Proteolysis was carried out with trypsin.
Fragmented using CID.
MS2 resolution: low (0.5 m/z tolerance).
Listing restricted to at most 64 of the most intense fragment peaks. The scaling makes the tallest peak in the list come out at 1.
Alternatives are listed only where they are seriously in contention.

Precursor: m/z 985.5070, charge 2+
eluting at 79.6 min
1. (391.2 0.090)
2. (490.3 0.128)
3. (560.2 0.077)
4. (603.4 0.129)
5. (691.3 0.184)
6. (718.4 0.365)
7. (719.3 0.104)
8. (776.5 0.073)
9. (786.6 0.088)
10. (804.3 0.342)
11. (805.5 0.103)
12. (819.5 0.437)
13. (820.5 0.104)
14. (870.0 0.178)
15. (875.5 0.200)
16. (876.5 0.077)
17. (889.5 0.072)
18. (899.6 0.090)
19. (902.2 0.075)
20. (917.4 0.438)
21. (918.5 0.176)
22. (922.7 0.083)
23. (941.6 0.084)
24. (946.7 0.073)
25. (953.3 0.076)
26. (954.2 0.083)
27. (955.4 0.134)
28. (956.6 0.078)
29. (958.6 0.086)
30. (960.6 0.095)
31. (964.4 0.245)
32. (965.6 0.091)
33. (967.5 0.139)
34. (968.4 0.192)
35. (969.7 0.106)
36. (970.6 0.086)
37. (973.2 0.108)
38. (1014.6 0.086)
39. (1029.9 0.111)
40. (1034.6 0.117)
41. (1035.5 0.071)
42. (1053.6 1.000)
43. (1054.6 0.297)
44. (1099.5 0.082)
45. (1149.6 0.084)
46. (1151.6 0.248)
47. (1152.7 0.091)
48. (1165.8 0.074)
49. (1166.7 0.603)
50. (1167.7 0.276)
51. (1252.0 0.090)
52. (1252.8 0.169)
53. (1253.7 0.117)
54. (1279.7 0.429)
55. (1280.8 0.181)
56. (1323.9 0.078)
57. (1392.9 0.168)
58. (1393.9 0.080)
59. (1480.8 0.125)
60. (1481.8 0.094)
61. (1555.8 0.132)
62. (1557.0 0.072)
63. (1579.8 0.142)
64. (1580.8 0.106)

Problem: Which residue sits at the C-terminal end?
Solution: Lysine, i.e. K.

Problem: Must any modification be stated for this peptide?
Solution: Modifications to report: none.

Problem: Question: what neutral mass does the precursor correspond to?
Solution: The neutral mass is 1968.999 Da, from (m/z − 1.00728) × 2.

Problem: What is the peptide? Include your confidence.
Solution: EADVYIIIAYTDIVEDK, probability 99%

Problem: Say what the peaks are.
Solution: y3 391.2, y4 490.3, b5-H2O 560.2, y5 603.4, b6 691.3, y6 718.4, y6 isotope 719.3, a7 776.5, b7-H2O 786.6, b7 804.3, b7 isotope 805.5, y7 819.5, y7 isotope 820.5, a8 889.5, b8-H2O 899.6, b8 917.4, b8 isotope 918.5, a9 960.6, y9 1053.6, y9 isotope 1054.6, y10-NH3 1149.6, b10 1151.6, b10 isotope 1152.7, y10 1166.7, y10 isotope 1167.7, b11 1252.8, b11 isotope 1253.7, y11 1279.7, y11 isotope 1280.8, y12 1392.9, y12 isotope 1393.9, b13 1480.8, b13 isotope 1481.8, y13 1555.8, y13 isotope 1557.0, b14 1579.8, b14 isotope 1580.8